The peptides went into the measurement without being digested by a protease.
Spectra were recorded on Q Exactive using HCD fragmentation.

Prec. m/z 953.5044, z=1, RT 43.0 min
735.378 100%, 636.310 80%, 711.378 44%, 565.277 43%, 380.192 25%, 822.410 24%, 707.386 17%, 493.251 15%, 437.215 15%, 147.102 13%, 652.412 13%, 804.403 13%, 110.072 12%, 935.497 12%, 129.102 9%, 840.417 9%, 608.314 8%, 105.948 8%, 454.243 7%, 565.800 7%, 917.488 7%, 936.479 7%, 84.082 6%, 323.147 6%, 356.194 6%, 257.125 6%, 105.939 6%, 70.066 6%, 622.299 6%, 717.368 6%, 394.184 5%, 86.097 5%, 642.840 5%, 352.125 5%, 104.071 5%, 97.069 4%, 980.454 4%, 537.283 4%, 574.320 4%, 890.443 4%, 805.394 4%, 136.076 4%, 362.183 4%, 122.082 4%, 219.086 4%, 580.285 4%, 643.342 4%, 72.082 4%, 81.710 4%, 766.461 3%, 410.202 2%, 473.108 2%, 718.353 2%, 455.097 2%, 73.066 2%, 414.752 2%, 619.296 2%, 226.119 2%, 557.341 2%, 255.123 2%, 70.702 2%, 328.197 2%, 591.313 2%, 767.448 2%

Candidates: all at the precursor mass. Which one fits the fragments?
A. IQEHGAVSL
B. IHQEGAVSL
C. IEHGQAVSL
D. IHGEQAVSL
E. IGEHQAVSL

C, i.e. IEHGQAVSL. Matching the b and y ions to the spectrum gives 5 for A, 5 for B, 9 for C, 6 for D and 6 for E.

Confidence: confident
Identified fragments: 735.378 (b7); 636.310 (b6); 711.378 (y7); 565.277 (b5); 380.192 (b3); 822.410 (b8); 707.386 (a7); 437.215 (b4); 804.403 (b8-H2O); 110.072 (immonium H); 935.497 (precursor-H2O); 840.417 (y8); 608.314 (a6); 936.479 (precursor-NH3); 323.147 (int. HGQ); 356.194 (int. GQAV); 257.125 (int. GQA); 717.368 (b7-H2O); 394.184 (int. HGQA); 86.097 (immonium L/I); 574.320 (y6); 72.082 (immonium V); 718.353 (b7-NH3)